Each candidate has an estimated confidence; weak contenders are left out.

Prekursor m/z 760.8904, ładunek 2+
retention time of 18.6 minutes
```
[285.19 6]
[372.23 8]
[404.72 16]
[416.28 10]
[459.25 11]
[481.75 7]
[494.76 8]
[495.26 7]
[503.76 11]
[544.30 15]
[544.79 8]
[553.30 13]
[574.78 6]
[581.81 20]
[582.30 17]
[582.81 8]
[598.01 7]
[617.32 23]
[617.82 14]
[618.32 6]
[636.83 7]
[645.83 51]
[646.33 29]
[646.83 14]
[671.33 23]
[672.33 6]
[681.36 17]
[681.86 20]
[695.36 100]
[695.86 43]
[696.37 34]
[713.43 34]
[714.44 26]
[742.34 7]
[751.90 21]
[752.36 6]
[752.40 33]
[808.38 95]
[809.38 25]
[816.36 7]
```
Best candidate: SRQSPDHPTVGAGVL (99%)
Calculated monoisotopic mass: 1519.7743 Da
Precursor mass error: -5.3 ppm
Matched intensity: 57%
Bond coverage: 10 of 14
Order taken from the database: S1-Q3, P5-D6, P8-T9
Peak assignments: 372.23 b3, 404.72 b7++, 416.28 y5, 459.25 b4, 503.76 b9++, 553.30 b10++, 581.81 b11++, 617.32 b12++, 645.83 b13++, 671.33 b6, 672.33 b6 M+1, 695.36 b14++, 713.43 y8, 751.90 precursor-H2O++, 808.38 b7, 809.38 b7 M+1

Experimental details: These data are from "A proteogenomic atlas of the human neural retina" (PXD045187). Organism(s): Homo sapiens. Proteogenomic atlas of the healthy human neural retina, combining long-read RNA sequencing, whole-genome sequencing and shotgun proteomics to find novel transcript and protein isoforms. Neural retina from three donors without visual impairment was digested with several proteases to maximise coverage and searched against a custom database of predicted novel open reading frames. Recorded for this sample: material: neural retina; clinical group: healthy (no visual impairment). Protease used: chymotrypsin. MS/MS acquired on timsTOF Pro 2. Fragment tolerance: 0.5 m/z.